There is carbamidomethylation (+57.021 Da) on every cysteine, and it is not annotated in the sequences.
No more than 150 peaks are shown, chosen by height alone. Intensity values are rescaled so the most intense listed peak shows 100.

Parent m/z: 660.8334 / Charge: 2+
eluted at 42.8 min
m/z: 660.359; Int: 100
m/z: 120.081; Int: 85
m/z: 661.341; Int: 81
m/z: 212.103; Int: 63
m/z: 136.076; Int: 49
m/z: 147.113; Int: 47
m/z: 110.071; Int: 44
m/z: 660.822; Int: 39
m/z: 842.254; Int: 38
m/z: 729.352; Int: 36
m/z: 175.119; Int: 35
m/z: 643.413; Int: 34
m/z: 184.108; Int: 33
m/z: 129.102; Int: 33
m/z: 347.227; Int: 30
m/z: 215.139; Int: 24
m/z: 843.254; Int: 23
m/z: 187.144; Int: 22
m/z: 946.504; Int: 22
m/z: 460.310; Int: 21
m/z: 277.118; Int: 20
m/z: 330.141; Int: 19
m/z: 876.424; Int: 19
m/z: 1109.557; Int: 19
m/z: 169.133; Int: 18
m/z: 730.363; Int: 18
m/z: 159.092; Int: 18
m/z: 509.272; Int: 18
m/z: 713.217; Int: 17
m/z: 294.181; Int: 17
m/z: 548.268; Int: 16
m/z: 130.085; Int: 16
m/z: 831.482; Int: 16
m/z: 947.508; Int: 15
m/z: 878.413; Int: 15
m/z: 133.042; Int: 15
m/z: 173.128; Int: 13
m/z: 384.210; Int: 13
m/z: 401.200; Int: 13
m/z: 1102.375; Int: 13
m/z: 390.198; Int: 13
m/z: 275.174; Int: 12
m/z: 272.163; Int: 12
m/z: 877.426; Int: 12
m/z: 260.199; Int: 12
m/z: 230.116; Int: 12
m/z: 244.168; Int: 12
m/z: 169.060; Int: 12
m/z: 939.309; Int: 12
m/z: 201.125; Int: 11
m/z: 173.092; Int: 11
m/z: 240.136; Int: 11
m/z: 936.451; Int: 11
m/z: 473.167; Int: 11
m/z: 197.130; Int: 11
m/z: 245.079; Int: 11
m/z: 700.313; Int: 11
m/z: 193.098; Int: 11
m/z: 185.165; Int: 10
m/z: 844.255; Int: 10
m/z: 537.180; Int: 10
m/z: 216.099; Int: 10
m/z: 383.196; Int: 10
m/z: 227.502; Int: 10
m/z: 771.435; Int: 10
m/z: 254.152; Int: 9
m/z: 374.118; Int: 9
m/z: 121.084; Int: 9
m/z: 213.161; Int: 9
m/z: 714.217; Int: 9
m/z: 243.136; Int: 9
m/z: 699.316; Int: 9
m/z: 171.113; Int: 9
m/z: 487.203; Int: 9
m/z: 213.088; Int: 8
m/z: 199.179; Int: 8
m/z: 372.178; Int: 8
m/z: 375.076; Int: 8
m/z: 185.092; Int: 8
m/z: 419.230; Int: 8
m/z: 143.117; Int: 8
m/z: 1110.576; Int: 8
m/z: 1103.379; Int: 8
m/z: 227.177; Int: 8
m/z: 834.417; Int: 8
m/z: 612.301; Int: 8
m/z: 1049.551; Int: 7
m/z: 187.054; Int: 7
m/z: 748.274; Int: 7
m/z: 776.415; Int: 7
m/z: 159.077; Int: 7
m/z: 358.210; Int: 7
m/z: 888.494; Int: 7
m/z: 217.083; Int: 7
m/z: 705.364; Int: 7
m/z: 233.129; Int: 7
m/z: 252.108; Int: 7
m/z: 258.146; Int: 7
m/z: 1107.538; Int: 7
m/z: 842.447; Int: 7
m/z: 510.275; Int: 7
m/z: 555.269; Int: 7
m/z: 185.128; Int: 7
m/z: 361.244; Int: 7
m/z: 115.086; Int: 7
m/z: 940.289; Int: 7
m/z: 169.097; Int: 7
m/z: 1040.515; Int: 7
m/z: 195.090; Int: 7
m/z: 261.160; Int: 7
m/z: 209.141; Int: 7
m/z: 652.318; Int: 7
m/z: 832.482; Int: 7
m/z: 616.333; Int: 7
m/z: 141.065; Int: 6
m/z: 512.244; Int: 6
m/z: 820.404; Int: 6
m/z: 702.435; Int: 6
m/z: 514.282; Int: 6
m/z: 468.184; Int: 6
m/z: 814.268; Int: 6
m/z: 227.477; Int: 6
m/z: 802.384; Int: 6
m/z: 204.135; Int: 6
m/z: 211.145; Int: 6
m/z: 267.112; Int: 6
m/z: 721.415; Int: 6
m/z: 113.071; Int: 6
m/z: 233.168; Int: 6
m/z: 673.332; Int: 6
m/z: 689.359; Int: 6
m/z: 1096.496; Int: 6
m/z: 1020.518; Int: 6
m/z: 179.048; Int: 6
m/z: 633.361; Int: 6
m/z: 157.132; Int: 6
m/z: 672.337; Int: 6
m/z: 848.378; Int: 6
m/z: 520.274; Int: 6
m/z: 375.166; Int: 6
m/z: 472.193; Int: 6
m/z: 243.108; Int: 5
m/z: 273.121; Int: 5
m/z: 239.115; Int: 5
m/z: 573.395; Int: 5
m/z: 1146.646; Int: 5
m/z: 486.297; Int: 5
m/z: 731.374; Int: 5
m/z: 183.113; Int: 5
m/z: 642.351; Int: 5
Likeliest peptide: [Delta:H(2)C(2)]-ANYDEEIISLK
Confidence: good
Precursor error: -6.5 ppm
Bond coverage: 10 of 10
Protein match: Desmoplakin (DSP, E1BKT9)
Observed mass: 1319.652 Da
Stretches of unproven order: none
Fragment matches:
* 147.113 = y1
* 260.199 = y2
* 347.227 = y3
* 460.310 = y4
* 573.395 = y5
* 702.435 = y6
* 831.482 = y7
* 946.504 = y8
* 1109.557 = y9
* 612.301 = y10²⁺
* 212.103 = b2
* 375.166 = b3
* 748.274 = b6
* 129.102 = y1-H2O
* 130.085 = y1-NH3
* 473.167 = b4-NH3
* 184.108 = a2
* 652.318 = precursor-NH3²⁺
* 374.118 = internal DEE
* 487.203 = internal DEEI
* 537.180 = internal YDEE
* 136.076 = immonium Y
* 832.482 = y7 isotope
* 947.508 = y8 isotope

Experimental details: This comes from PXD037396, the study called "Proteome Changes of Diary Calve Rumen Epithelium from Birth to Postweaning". The sample derives from Bos taurus. Experimental condition: strain: Holstein; material: rumen epithelium. Proteolysis: trypsin. Measured on Q Exactive HF (HCD).